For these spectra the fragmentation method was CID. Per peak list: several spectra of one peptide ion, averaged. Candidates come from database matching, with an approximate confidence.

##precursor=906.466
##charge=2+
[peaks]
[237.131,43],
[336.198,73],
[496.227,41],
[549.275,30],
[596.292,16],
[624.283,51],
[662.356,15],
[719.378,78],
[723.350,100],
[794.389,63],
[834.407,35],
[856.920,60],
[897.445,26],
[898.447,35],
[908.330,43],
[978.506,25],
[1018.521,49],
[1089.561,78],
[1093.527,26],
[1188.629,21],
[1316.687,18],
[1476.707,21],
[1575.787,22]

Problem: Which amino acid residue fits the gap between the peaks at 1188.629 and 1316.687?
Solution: The distance between the peaks is 128.058, which fits the residue mass of glutamine (Q), 128.059.

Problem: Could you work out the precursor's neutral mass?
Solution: 1810.917 Da. Working: subtract the proton mass 1.00728 from the m/z, then multiply by 2.

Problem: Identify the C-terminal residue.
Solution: Arginine, written R.

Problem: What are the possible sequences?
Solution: {"VHVC[Carbamidomethyl]QVAIADGLTLC[Carbamidomethyl]R": "99%"}

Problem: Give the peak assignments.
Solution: 549.275 y4; 662.356 y5; 719.378 y6; 834.407 y7; 1018.521 y9; 1089.561 y10; 1188.629 y11; 1316.687 y12; 1476.707 y13; 1575.787 y14; 856.920 y15++; 237.131 b2; 336.198 b3; 496.227 b4; 624.283 b5; 723.350 b6; 794.389 b7; 978.506 b9; 1093.527 b10; 596.292 a5; 897.445 precursor-H2O++

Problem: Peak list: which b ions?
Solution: b2, b3, b4, b5, b6, b7, b9 and b10.

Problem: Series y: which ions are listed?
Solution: y4, y5, y6, y7, y9, y10, y11, y12, y13, y14 and y15.

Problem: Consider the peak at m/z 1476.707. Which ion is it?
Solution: The peak at m/z 1476.707 comes from y13, that is, the last 13 residues (CQVAIADGLTLCR), charge 1+.

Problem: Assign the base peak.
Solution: The peak at m/z 723.350 comes from b6, that is, the first 6 residues (VHVCQV), charge 1+.